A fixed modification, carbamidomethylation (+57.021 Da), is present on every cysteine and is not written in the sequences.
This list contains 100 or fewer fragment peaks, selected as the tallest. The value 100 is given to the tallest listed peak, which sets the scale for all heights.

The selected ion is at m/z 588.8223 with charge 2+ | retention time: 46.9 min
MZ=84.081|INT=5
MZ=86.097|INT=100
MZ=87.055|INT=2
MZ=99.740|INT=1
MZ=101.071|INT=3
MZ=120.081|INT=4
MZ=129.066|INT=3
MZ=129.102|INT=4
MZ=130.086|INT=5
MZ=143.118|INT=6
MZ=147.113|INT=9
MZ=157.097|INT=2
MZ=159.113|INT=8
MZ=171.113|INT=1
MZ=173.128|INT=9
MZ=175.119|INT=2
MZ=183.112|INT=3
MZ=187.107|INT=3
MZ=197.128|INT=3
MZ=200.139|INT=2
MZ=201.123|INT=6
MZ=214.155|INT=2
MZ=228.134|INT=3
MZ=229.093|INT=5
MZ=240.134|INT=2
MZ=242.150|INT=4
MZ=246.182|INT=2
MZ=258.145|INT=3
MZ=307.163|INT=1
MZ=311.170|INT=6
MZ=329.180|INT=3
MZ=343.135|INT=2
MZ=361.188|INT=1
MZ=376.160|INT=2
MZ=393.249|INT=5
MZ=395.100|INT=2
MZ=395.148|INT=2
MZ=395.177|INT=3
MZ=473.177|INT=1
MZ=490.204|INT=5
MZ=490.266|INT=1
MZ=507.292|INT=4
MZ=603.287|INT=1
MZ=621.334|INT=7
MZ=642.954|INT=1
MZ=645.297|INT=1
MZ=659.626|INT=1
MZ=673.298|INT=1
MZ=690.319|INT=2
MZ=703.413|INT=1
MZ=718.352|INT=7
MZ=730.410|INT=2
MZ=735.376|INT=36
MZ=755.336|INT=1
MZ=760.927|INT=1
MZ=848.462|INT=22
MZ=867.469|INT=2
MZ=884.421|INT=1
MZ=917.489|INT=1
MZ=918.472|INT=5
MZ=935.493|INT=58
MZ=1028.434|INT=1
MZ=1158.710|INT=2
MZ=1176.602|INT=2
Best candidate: AGISLNNNFVK - high, 99%
Precursor mass error: +0.1 ppm
Cleavages seen: 9 of 10
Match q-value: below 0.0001
Order not fixed by the main ion series: A1-G2
Annotated peaks:
- immonium K-NH3, 84.081
- immonium L/I, 86.097
- immonium N, 87.055
- a2, 101.071
- immonium F, 120.081
- b2, 129.066
- y1-H2O, 129.102
- y1-NH3, 130.086
- internal-GI-CO, 143.118
- y1, 147.113
- internal-GI, 171.113
- internal-IS-CO, 173.128
- internal-IS-H2O, 183.112
- internal-LN-CO, 200.139
- internal-IS, 201.123
- a3, 214.155
- internal-LN, 228.134
- internal-NN, 229.093
- internal-GIS-H2O, 240.134
- b3, 242.150
- y2, 246.182
- internal-GIS, 258.145
- y5²⁺, 311.170
- b4, 329.180
- internal-NNN, 343.135
- internal-NFV, 361.188
- internal-NNF, 376.160
- y3, 393.249
- internal-NNNF, 490.204
- y4-NH3, 490.266
- y4, 507.292
- y5, 621.334
- y6-NH3, 718.352
- y6, 735.376
- y7, 848.462
- y8-H2O, 917.489
- y8-NH3, 918.472
- y8, 935.493

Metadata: Species of origin: Schistosoma mansoni. Sample conditions: material: esophageal fragment of adult worm; time: adult, 45 days after mouse infection. Proteolysis was carried out with trypsin. For these measurements the instrument was Q Exactive HF.